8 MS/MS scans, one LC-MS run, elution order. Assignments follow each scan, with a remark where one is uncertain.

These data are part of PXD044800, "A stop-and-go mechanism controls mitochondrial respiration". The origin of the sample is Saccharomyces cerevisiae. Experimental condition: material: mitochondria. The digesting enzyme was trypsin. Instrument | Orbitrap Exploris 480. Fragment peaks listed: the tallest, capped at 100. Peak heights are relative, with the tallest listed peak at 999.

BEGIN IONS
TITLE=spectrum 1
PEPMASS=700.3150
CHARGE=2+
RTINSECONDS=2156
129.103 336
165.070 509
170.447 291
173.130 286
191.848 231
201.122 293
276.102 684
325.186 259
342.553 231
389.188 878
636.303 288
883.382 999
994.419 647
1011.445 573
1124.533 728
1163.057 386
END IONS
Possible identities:
#1 M[Oxidation]QLQGEM[Dioxidation]SASAAK - 35%
Explained peaks: y(1)-18 at 129.103, y(2)-17 at 201.122, b(2) at 276.102, b(3)-64 at 325.186, b(3) at 389.188, y(9) at 883.382, y(10)-17 at 994.419, y(10) at 1011.445, y(11) at 1124.533

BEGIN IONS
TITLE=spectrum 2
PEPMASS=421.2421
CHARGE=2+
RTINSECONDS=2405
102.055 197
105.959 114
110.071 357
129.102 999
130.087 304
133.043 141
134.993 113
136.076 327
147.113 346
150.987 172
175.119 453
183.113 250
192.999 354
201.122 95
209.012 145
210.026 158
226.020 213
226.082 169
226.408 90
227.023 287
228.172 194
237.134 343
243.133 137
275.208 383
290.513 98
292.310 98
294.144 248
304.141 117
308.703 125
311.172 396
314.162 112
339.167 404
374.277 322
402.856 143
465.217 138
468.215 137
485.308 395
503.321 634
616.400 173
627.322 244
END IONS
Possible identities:
#1 [Glu->pyro-Glu]-ENIEVKK - 75%
Explained peaks: immonium E at 102.055, y(1)-18 at 129.102, y(1)-17 at 130.087, y(1) at 147.113, b(2) at 226.082, y(2) at 275.208, y(5)^2+ at 308.703, a(3) at 311.172, b(3) at 339.167, y(3) at 374.277, b(4) at 468.215, y(4)-18 at 485.308, y(4) at 503.321, y(5) at 616.400

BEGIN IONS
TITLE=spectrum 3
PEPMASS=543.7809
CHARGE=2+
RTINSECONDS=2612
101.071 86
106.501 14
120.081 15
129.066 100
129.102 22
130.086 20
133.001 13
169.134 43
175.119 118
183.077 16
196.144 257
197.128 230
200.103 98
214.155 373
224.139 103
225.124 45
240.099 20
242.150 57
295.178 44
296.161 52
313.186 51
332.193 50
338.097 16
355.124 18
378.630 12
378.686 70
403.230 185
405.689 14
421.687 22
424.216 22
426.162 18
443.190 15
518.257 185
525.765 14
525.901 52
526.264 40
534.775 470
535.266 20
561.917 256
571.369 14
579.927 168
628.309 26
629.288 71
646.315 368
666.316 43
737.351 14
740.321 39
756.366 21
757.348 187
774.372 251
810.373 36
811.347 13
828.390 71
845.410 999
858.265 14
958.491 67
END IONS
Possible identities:
#1 QIAQQDAE[Methyl]R[Methyl] - 85%
Theoretical neutral mass: 1085.5465 Da; Explained intensity: 71%; Bonds covered: 7 of 8; Protein: Prohibitin-1 (PHB1, P40961); Residues: 189-197; Taxon: Saccharomyces cerevisiae
Explained peaks: a(1) at 101.071, int. AQ at 200.103, a(2) at 214.155, b(2)-18 at 224.139, b(2)-17 at 225.124, b(2) at 242.150, b(3)-18 at 295.178, b(3)-17 at 296.161, b(3) at 313.186, y(2) at 332.193, y(6)-18^2+ at 378.686, y(3) at 403.230, b(4)-17 at 424.216, int. AQQD at 443.190, y(4) at 518.257, parent-18^2+ at 534.775, parent-17^2+ at 535.266, y(5)-18 at 628.309, y(5)-17 at 629.288, y(5) at 646.315, b(6)-18 at 666.316, b(7)-18 at 737.351, y(6)-18 at 756.366, y(6)-17 at 757.348, y(6) at 774.372, y(7)-17 at 828.390, y(7) at 845.410, y(8) at 958.491

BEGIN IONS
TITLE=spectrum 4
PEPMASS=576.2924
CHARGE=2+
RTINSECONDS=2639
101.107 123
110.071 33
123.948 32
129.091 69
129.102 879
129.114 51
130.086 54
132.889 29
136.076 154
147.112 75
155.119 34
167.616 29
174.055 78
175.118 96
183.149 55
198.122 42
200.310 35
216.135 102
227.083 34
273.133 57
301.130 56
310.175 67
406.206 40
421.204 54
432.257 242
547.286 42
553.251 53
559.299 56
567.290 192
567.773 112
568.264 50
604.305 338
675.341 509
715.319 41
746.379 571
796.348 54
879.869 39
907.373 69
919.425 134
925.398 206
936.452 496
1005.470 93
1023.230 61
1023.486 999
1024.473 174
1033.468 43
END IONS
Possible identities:
#1 KSW[Trp->Kynurenin]AAGDAVSR - 90%
Theoretical neutral mass: 1150.5731 Da; Explained intensity: 59%; Bonds covered: 8 of 10; Protein: Probable 2-methylcitrate dehydratase (PDH1, Q12428); Residues: 249-259; Taxon: Saccharomyces cerevisiae
Explained peaks: a(1) at 101.107, immonium R at 129.114, y(1) at 175.118, b(2)-18 at 198.122, b(2) at 216.135, b(3) at 406.206, y(4) at 432.257, y(5) at 547.286, parent-18^2+ at 567.290, y(6) at 604.305, y(7) at 675.341, y(8) at 746.379, y(9)-17 at 919.425, y(9) at 936.452, y(10)-18 at 1005.470, y(10) at 1023.486

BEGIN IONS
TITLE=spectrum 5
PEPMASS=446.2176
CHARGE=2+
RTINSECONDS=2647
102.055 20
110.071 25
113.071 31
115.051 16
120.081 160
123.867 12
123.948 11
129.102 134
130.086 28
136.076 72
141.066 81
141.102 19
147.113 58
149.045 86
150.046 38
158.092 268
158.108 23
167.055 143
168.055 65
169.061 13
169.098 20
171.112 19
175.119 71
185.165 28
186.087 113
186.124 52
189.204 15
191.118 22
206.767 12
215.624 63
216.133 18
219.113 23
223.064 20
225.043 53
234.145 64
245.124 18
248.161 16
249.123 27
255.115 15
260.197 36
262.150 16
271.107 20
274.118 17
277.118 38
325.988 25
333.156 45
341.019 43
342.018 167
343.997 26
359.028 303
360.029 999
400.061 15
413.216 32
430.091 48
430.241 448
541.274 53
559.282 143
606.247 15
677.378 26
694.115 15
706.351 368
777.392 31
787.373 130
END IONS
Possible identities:
#1 NAFEPASR - 99%
Theoretical neutral mass: 890.4246 Da; Explained intensity: 37%; Bonds covered: 6 of 7; Protein: Cytochrome b-c1 complex subunit 1, mitochondrial (COR1, P07256); Residues: 289-296; Taxon: Saccharomyces cerevisiae
Explained peaks: immonium E at 102.055, immonium F at 120.081, a(2) at 158.092, b(2)-17 at 169.061, y(1) at 175.119, b(2) at 186.087, y(4)^2+ at 215.624, y(2)-17 at 245.124, y(2) at 262.150, b(3) at 333.156, y(4)-17 at 413.216, y(4) at 430.241, y(5)-18 at 541.274, y(5) at 559.282, y(6) at 706.351, y(7) at 777.392

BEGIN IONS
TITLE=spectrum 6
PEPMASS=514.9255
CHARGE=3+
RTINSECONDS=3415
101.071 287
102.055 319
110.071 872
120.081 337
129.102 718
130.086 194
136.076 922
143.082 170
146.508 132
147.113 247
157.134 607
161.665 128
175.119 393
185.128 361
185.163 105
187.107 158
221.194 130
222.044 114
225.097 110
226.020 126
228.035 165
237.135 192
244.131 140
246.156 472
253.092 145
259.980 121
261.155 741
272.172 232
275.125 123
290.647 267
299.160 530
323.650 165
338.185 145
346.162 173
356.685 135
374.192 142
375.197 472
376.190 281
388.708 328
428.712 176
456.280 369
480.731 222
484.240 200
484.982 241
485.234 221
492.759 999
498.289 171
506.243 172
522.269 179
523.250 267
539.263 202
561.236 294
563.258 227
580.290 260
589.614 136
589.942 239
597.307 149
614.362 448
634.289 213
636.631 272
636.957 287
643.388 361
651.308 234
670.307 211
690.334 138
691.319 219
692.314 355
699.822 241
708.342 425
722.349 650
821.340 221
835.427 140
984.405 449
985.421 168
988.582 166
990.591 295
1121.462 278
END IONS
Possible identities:
#1 LSHNQQLAQFN[Deamidated]NK - 60%
#2 LSHNQQLAQ[Deamidated]FNNK - 35%
Same sequence; the site is what is uncertain.
Protein: Presequence translocated-associated motor subunit PAM17, mitochondrial (PAM17, P36147); Residues: 129-141; Taxon: Saccharomyces cerevisiae
Explained peaks, taking the likeliest candidate: immonium Q at 101.071, immonium H at 110.071, immonium F at 120.081, y(1)-18 at 129.102, y(1)-17 at 130.086, y(1) at 147.113, y(2)-17 at 244.131, y(2) at 261.155, b(5)^2+ at 290.647, b(3) at 338.185, b(6)-17^2+ at 346.162, y(3) at 376.190, y(4) at 523.250, b(5)-17 at 563.258, b(5) at 580.290, y(5)-17 at 634.289, y(5) at 651.308, b(6)-18 at 690.334, b(6)-17 at 691.319, b(6) at 708.342, y(6) at 722.349, y(7) at 835.427

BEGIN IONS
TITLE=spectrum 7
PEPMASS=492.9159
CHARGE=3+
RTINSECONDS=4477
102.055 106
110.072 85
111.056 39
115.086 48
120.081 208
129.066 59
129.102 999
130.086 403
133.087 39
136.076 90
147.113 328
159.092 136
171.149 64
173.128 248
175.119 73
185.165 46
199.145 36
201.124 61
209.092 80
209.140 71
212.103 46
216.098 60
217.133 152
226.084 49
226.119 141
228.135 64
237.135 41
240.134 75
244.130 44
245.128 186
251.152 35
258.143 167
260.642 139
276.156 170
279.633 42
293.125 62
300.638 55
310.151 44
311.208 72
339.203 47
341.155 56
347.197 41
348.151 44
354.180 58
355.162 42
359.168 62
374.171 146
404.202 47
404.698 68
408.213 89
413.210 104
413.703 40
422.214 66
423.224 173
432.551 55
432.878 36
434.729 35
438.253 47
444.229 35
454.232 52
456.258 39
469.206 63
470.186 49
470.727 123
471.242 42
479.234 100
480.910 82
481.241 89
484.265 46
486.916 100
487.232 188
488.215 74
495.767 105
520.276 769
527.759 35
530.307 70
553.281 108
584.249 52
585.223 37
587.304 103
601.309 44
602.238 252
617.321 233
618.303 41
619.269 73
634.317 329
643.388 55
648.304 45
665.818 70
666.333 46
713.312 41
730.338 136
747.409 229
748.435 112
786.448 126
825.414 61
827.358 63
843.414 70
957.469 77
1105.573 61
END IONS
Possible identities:
#1 [Formyl]-TNKDDKLNPFEK - 90%
Theoretical neutral mass: 1475.7256 Da; Explained intensity: 66%; Bonds covered: 10 of 11; Protein: Citrate/oxoglutarate carrier protein (YHM2, Q04013); Residues: 207-218; Taxon: Saccharomyces cerevisiae
Explained peaks: a(1) at 102.055, immonium F at 120.081, y(1)-18 at 129.102, y(1)-17 at 130.086, y(1) at 147.113, int. NP at 212.103, a(2) at 216.098, int. PF-28 at 217.133, b(2)-18 at 226.084, int. LN at 228.135, int. KD at 244.130, int. PF at 245.128, y(2)-18 at 258.143, y(4)^2+ at 260.642, y(2) at 276.156, b(3)-18 at 354.180, b(3)-17 at 355.162, int. PFE at 374.171, b(7)-18^2+ at 413.210, b(7)-17^2+ at 413.703, b(7)^2+ at 422.214, y(3) at 423.224, y(7)^2+ at 438.253, b(4)-18 at 469.206, b(4)-17 at 470.186, b(8)-17^2+ at 470.727, b(8)^2+ at 479.234, parent-18^3+ at 486.916, parent-17^3+ at 487.232, int. NPFE at 488.215, y(8)^2+ at 495.767, y(4) at 520.276, b(9)^2+ at 527.759, y(9)^2+ at 553.281, b(5)-17 at 585.223, b(5) at 602.238, y(10)^2+ at 617.321, y(5) at 634.317, b(11)^2+ at 665.818, b(6)-17 at 713.312, b(6) at 730.338, y(6) at 747.409, b(7)-18 at 825.414, b(7) at 843.414, b(8) at 957.469

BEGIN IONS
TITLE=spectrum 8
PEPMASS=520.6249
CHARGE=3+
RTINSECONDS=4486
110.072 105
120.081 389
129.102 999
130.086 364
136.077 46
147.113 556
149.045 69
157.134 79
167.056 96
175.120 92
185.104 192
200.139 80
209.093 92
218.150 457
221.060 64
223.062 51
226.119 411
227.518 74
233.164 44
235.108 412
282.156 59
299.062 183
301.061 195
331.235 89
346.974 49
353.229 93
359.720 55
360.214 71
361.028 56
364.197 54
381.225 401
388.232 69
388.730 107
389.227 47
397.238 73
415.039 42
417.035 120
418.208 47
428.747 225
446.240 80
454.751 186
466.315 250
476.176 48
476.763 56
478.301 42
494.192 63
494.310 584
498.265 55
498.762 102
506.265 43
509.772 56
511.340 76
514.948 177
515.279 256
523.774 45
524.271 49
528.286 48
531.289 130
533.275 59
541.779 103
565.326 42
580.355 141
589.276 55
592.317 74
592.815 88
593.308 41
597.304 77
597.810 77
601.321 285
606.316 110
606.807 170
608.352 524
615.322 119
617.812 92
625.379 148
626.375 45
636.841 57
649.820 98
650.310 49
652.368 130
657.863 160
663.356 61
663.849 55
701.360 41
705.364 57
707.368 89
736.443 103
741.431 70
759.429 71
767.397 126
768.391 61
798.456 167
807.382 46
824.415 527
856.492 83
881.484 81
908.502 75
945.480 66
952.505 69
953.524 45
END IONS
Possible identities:
#1 [Formyl]-RPVLNKGDSSFIAK - 85%
Theoretical neutral mass: 1558.8467 Da; Explained intensity: 64%; Bonds covered: 13 of 13; Protein: Cytochrome c oxidase subunit 5A, mitochondrial (COX5A, P00424); Residues: 84-97; Taxon: Saccharomyces cerevisiae
Explained peaks: immonium F at 120.081, y(1)-18 at 129.102, y(1)-17 at 130.086, y(1) at 147.113, b(1) at 185.104, y(2)-18 at 200.139, y(2) at 218.150, int. SF at 235.108, b(2) at 282.156, y(3) at 331.235, a(3) at 353.229, b(6)-18^2+ at 359.720, b(6)-17^2+ at 360.214, b(3)-17 at 364.197, b(3) at 381.225, b(7)-18^2+ at 388.232, b(7)-17^2+ at 388.730, b(7)^2+ at 397.238, b(8)-17^2+ at 446.240, b(8)^2+ at 454.751, a(4) at 466.315, y(9)^2+ at 476.763, y(4) at 478.301, b(4) at 494.310, b(9)^2+ at 498.265, parent-17^3+ at 514.948, parent-17^3+ isotope at 515.279, b(10)-17^2+ at 533.275, b(10)^2+ at 541.779, y(5) at 565.326, a(5) at 580.355, b(11)-18^2+ at 606.316, b(11)-17^2+ at 606.807, b(5) at 608.352, b(11)^2+ at 615.322, y(6) at 652.368, b(12)-17^2+ at 663.356, b(13)^2+ at 707.368, b(6) at 736.443, y(7) at 767.397, y(8)-17 at 807.382, y(8) at 824.415, b(8) at 908.502, y(9) at 952.505